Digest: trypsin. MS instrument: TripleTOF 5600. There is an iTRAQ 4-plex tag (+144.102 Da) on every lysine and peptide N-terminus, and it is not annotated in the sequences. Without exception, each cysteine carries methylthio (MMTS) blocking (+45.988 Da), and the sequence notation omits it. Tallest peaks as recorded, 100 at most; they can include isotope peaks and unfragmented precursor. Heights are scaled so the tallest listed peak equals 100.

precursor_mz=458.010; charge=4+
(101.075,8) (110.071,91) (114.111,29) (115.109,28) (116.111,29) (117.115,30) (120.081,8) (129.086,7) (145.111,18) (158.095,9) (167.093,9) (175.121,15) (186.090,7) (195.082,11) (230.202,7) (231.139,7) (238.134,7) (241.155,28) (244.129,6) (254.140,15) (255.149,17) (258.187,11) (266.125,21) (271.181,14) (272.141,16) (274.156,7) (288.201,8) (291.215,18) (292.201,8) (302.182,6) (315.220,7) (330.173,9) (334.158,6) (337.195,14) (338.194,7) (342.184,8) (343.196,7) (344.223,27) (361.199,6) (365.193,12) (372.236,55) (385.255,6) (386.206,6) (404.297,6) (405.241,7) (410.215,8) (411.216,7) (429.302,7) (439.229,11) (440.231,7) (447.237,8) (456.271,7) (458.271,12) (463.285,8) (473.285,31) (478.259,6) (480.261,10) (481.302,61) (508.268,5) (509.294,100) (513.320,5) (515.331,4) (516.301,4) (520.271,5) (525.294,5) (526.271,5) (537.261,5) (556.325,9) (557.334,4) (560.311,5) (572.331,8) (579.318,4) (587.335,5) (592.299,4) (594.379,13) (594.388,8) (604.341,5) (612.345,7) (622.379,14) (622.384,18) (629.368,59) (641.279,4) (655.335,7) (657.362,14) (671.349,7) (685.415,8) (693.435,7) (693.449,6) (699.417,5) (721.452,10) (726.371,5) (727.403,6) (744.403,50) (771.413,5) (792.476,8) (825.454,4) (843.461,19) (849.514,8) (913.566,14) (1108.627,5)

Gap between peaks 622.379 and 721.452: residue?
A residue mass of 99.068, that of valine (V), matches the observed gap of 99.073.

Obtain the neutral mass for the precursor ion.
A neutral mass of 1828.011 Da follows from (m/z − 1.00728) × 4.

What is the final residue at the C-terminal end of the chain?
That is arginine (R).

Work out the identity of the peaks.
m/z 175.121: y1
m/z 288.201: y2
m/z 473.285: y4
m/z 629.368: y6
m/z 744.403: y7
m/z 843.461: y8
m/z 604.341: y12(2+)
m/z 315.220: b2
m/z 372.236: b3
m/z 509.294: b4
m/z 255.149: b4(2+)
m/z 622.379: b5
m/z 721.452: b6
m/z 792.476: b7
m/z 849.514: b8
m/z 771.413: b15(2+)
m/z 158.095: y1-NH3
m/z 271.181: y2-NH3
m/z 612.345: y6-NH3
m/z 825.454: y8-H2O
m/z 230.202: a1
m/z 481.302: a4
m/z 594.388: a5
m/z 693.449: a6
m/z 266.125: int AGH
m/z 365.193: int GGHL
m/z 110.071: H immonium
m/z 145.111: cleaved tag
m/z 114.111: reporter ion
m/z 115.109: reporter ion
m/z 116.111: reporter ion
m/z 117.115: reporter ion

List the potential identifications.
LGGHLVAGHVDGVGQIR
Match probability: 0.99

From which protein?
Riboflavin synthase (DN052_06715, A0A2W1K6N4), residues 94 to 110.

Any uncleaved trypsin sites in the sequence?
It has none.